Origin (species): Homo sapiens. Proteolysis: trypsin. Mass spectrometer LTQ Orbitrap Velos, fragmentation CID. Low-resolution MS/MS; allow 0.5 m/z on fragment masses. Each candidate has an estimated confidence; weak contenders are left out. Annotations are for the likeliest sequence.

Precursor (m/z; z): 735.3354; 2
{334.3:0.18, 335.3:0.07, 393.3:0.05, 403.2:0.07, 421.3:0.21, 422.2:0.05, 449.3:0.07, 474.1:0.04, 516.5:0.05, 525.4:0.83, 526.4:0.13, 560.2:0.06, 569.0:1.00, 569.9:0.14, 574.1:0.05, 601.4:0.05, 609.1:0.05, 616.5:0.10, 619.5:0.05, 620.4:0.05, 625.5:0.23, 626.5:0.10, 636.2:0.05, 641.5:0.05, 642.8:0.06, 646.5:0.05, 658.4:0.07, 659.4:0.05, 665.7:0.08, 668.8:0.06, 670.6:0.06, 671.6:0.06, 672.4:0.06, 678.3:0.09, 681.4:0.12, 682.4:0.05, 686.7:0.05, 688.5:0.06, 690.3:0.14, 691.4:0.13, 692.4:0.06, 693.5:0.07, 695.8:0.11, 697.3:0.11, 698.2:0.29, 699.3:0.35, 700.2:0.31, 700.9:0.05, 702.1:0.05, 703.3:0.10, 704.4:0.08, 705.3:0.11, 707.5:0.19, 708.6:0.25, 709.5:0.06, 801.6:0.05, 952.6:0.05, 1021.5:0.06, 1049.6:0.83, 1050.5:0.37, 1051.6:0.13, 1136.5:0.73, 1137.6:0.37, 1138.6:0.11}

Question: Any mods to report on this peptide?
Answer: Reportable modification: yes; phosphorylation on Y6.

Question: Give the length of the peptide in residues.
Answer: A total of 12 residues.

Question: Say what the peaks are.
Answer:
y(4): 449.3
y(7) +Y[Phospho]FI: 952.6
y(8) +P: 1049.6
y(8)++: 525.4
y(9) +S: 1136.5
y(9)++: 569.0
y(10)++ +I: 625.5
b(3) +GYI: 334.3
b(4) +S: 421.3
b(8): 1021.5
y(10)-H2O++: 616.5
b(4)-H2O: 403.2
a(4): 393.3
b(4) isotope: 422.2
y(8) isotope: 1050.5
y(9) isotope: 1137.6

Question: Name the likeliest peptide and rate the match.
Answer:
1. GYISPY[Phospho]FINTSK (prob. 0.99)

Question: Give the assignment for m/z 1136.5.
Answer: m/z 1136.5 represents y(9), namely the last 9 residues (SPYFINTSK), charge 1+.

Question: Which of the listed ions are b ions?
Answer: b3, b4 and b8.

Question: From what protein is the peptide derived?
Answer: 60 kDa heat shock protein, mitochondrial (HSPD1, P10809), residues 222 to 233.

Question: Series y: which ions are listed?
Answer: y4, y7, y8, y9 and y10.